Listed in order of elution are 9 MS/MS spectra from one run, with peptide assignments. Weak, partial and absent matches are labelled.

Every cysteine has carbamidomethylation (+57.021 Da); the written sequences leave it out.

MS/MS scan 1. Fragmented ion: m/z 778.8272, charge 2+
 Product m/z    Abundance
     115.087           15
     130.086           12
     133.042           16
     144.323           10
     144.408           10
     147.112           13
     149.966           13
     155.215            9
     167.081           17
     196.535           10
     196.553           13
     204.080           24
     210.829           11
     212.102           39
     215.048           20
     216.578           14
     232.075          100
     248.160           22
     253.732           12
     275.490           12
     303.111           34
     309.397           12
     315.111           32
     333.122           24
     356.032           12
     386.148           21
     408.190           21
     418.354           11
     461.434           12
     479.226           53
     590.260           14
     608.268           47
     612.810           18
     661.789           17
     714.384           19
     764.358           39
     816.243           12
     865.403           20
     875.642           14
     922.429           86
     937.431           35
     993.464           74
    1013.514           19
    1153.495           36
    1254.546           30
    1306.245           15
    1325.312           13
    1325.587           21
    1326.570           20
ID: ACATCAGTGVEACTK
Confidence: 99%
Could also be: -
Identified fragments: 232.075 b2, 922.429 y9, 993.464 y10, 479.226 y4, 608.268 y5, 764.358 y7, 1153.495 y11, 303.111 b3, 315.111 int. CAT-H2O, 1254.546 y12, 333.122 int. CAT, 204.080 a2, 248.160 y2, 1325.587 y13, 408.190 y3, 386.148 b4-H2O, 865.403 y8, 133.042 immonium C(cam), 590.260 y5-H2O, 147.112 y1, 130.086 y1-NH3

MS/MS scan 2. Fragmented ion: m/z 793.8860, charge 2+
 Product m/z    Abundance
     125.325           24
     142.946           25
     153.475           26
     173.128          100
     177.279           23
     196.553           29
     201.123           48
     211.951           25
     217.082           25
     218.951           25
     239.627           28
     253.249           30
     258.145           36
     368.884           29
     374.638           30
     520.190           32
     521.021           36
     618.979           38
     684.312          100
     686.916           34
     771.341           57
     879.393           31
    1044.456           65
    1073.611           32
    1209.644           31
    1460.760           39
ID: TVGATLCISPHGDMK
Confidence: 90%
Could also be: -
Identified fragments: 684.312 y6, 173.128 a2, 1044.456 y9, 771.341 y7, 201.123 b2, 258.145 b3

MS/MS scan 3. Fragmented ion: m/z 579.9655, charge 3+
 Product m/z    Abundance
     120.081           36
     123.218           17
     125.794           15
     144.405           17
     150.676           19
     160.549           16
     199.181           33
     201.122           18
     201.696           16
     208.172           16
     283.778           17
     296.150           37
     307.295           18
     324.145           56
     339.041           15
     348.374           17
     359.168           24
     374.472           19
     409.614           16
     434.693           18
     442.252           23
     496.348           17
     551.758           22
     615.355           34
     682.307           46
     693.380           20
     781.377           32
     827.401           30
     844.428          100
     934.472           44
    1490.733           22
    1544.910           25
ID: HWPFNVINDNTRPK
Confidence: 90%
Could also be: -
Identified fragments: 844.428 y7, 324.145 b2, 682.307 b5, 296.150 a2, 120.081 immonium F, 615.355 y5, 781.377 b6, 827.401 y7-NH3, 359.168 int. PFN

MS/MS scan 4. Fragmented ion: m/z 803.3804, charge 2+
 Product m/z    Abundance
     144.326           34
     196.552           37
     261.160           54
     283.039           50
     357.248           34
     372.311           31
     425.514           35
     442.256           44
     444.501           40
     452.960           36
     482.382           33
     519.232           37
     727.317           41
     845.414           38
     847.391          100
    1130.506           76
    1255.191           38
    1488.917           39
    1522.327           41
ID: LFSQPADPWGSSGEK
Confidence: 60%
Could also be: -
Identified fragments: 847.391 y8, 1130.506 y11, 261.160 b2

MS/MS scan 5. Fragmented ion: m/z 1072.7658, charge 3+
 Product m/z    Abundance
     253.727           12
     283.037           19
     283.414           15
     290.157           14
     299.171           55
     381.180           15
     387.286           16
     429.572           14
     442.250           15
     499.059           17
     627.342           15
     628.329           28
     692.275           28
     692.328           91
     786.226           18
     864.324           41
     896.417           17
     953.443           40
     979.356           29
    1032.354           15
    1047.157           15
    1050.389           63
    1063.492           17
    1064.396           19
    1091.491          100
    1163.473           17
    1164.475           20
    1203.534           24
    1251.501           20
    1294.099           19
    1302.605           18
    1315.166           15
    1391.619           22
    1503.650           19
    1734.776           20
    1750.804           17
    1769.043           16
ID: FFTDNRFYPNTCCNESIADGDCNENR
Confidence: 90%
Could also be: -
Identified fragments: 1091.491 b8, 1050.389 y9, 864.324 y7, 979.356 y8, 692.275 y5, 1164.475 y10 isotope, 1063.492 a8, 1163.473 y10
Looks chimeric with: AINISQQSTSYGGFPVDSM(ox)K [z=2] - 299.171 b3, 381.180 y3, 627.342 b6, 692.328 y6, 896.417 y8, 953.443 y9, 1203.534 y11, 1391.619 y13

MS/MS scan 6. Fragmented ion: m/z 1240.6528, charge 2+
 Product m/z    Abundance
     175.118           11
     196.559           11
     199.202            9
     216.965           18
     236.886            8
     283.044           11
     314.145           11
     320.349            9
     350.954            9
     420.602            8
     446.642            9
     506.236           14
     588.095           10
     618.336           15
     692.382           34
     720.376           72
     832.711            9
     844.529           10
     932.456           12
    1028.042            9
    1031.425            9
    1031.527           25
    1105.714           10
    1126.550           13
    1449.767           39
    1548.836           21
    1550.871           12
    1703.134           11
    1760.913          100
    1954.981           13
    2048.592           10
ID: AGNALVGHPDVPLISFTGSTATAQR
Confidence: 90%
Could also be: -
Identified fragments: 1760.913 y17, 720.376 b8, 1449.767 y14, 692.382 a8, 1031.527 b11, 1548.836 y15, 1954.981 y19, 1126.550 y11, 932.456 b10, 314.145 b4, 175.118 y1

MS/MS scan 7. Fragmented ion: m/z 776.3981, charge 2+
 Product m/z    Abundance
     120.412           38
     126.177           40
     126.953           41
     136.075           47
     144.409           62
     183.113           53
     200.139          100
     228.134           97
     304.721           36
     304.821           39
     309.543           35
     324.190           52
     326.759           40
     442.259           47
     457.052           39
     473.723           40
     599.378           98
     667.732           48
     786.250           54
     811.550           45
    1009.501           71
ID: QVLAMCSYPELLK
Confidence: 90%
Could also be: -
Identified fragments: 200.139 a2, 599.378 y5, 228.134 b2, 1009.501 y8, 324.190 b3-NH3, 136.075 immonium Y

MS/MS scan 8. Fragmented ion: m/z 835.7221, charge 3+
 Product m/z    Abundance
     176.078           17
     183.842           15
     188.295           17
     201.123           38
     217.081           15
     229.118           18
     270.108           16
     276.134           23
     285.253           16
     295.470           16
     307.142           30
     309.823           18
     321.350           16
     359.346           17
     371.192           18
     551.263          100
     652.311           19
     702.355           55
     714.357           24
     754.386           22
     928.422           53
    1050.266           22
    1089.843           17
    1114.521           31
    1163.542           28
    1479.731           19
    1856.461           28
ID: FQESETLSPGDSLSVFETPFCK
Confidence: 90%
Could also be: -
Identified fragments: 551.263 y4, 928.422 y7, 1114.521 y9, 307.142 y2, 276.134 b2, 652.311 y5, 270.108 int. PGD

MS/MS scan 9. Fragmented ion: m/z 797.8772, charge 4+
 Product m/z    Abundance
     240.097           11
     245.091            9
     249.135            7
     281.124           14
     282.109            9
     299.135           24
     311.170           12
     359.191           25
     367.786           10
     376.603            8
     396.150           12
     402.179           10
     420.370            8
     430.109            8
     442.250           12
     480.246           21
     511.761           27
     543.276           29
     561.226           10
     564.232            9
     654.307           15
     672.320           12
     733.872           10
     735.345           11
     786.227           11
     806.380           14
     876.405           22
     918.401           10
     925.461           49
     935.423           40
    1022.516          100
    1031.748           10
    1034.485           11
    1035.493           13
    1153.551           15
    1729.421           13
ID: NPVNYFAEVEQLAFDPSNMPPGVEPSPDK
Confidence: 90%
Could also be: -
Identified fragments: 1022.516 y10, 925.461 y9, 935.423 b8, 543.276 y5, 511.761 y10++, 359.191 y3, 299.135 int. PSN, 480.246 int. PPGVE, 654.307 y6-H2O, 1153.551 y11, 806.380 b7, 281.124 int. PSN-H2O, 1035.493 b9 isotope, 311.170 b3, 672.320 y6, 1034.485 b9, 735.345 b6, 918.401 b8-NH3

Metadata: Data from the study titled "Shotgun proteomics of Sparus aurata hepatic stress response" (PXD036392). Organism: Sparus aurata. Experimental condition: material: liver; trial: net handling; time: 45 days. Protease: trypsin. Note that the instrument was Q Exactive.